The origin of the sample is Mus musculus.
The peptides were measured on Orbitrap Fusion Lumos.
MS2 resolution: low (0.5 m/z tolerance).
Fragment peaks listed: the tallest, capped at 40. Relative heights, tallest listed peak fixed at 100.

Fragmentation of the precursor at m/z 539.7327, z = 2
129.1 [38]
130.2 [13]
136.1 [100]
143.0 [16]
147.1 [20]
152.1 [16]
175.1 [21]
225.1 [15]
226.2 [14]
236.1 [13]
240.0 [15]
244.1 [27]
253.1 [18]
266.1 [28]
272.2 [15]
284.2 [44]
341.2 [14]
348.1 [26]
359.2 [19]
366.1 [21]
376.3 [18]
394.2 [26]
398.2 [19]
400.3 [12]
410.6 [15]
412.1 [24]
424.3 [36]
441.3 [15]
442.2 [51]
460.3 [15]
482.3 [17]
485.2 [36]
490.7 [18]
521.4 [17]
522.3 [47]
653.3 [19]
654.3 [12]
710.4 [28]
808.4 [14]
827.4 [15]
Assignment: AAQGPAGS(ph)PDK [very high, 99%]
Elemental formula: C41H68N13O19P
Share of listed intensity explained: 30%
Backbone bonds with an ion: 5 of 10
Protein match: SRC kinase signaling inhibitor 1 (Srcin1, Q9QWI6)
Species: Mus musculus
Precursor neutral mass: 1077.451 Da
Matched peaks: 129.1: y1-H2O, 143.0: b2, 147.1: y1, 244.1: y2-H2O, 253.1: b3-H2O, 341.2: y3-H2O, 359.2: y3, 376.3: y7++, 485.2: y5-H3PO4, 490.7: precursor-H3PO4++, 653.3: y7-H3PO4, 710.4: y8-H3PO4, 808.4: y8